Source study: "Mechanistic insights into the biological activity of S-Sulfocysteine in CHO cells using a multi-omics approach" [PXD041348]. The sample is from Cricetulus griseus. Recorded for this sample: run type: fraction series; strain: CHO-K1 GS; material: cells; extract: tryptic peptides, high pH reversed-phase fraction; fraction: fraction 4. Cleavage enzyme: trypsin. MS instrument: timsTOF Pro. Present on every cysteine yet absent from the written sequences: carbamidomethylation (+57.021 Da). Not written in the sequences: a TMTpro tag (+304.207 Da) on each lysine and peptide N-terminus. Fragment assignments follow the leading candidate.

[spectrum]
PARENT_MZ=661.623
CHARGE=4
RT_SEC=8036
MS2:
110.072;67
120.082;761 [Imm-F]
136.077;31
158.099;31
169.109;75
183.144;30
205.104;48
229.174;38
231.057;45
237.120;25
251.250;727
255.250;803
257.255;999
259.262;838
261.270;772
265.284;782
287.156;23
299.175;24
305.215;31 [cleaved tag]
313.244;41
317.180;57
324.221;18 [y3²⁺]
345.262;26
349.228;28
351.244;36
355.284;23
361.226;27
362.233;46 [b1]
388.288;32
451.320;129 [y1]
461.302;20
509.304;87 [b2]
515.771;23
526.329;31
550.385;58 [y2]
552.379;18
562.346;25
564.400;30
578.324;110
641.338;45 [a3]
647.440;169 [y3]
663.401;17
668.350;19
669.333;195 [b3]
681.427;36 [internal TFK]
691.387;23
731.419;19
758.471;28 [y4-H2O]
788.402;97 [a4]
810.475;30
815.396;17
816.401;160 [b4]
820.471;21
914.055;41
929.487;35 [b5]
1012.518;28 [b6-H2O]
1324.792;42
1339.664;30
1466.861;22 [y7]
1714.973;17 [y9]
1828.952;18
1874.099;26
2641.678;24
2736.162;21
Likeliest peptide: GFCFITFKEEEPVK, high, 99%
Modified residues: only the fixed ones | Chemical formula: C105[13C]21H194N20[15N]6O32S | Monoisotopic mass: 2642.4600 Da | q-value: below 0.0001